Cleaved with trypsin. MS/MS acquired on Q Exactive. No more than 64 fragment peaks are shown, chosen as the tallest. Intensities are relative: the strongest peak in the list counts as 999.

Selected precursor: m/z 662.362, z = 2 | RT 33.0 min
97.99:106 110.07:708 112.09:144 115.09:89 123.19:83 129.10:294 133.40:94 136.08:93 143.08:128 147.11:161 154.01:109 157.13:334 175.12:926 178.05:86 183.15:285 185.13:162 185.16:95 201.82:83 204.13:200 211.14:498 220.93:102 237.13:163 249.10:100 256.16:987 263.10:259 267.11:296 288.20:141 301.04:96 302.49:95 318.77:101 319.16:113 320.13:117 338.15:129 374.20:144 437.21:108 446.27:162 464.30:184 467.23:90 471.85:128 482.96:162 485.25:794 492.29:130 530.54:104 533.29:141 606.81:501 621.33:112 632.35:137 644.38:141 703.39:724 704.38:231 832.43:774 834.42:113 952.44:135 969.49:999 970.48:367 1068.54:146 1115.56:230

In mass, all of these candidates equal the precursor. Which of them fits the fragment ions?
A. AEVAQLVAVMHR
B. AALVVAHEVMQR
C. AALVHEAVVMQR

It is C, AALVHEAVVMQR. Match counts for b and y ions: 1 for A, 6 for B and 10 for C.

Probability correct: 99%
Annotated peaks: {"y1": 175.12, "y4": 533.29, "y5": 632.35, "y6": 703.39, "y7": 832.43, "y8": 969.49, "y8²⁺": 485.25, "b2": 143.08, "b3": 256.16, "b5": 492.29, "a2": 115.09, "a5": 464.30, "internal-AL-CO": 157.13, "internal-AL": 185.13, "internal-VH": 237.13, "internal-HE-H2O": 249.10, "internal-HE": 267.11, "internal-HEA": 338.15, "imm H": 110.07, "imm R-NH3": 112.09}